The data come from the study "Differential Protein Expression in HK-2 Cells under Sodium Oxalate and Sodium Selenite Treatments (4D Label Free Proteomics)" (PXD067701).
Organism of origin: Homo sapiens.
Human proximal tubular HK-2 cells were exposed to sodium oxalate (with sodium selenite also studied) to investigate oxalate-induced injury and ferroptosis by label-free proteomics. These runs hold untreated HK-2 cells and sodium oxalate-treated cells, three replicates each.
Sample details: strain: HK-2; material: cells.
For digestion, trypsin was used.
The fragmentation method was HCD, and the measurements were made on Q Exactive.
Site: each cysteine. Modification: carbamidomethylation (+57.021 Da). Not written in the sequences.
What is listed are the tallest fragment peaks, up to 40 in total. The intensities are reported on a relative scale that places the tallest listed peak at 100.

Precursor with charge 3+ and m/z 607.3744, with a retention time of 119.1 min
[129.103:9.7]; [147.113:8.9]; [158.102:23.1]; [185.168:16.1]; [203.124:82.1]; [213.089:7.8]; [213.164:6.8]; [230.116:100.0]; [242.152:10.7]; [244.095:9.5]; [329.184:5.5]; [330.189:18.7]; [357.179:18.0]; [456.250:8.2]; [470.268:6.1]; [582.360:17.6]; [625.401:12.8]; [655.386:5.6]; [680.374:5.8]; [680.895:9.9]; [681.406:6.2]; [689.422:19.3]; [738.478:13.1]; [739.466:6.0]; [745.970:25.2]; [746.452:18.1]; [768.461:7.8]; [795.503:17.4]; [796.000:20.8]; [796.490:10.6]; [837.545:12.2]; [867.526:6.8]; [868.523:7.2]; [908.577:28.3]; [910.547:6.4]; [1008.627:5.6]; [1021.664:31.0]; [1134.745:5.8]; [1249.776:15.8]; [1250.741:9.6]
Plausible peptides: {"MVVLQDILAVRPPQIK": "high, 99%"}
Modifications: none | Chemical formula: C83H146N22O21S | Error: +14.3 ppm | Share of listed intensity explained: 65% | From protein: Chromatin assembly factor 1 subunit A (CHAF1A, Q13111) | Residues: 239-254 | Neutral mass: 1819.101 Da | Specificity: one end was not made by the enzyme | Stretches of unproven order: M1-V2, P12-I15
Marked peaks: y1-H2O+ (129.103) | y1+ (147.113) | internal VL-CO (185.168) | a2+ (203.124) | internal VL (213.164) | internal LQ (242.152) | internal QD (244.095) | b3+ (330.189) | internal LQD (357.179) | internal VLQD (456.250) | internal LQDI (470.268) | y5+ (582.360) | y11++ (625.401) | y12-NH3++ (680.895) | y12++ (689.422) | y6+ (738.478) | y13++ (745.970) | y14++ (795.503) | y14++ M+1 (796.000) | y7+ (837.545) | y8+ (908.577) | y9+ (1021.664) | y10+ (1134.745) | y11+ (1249.776)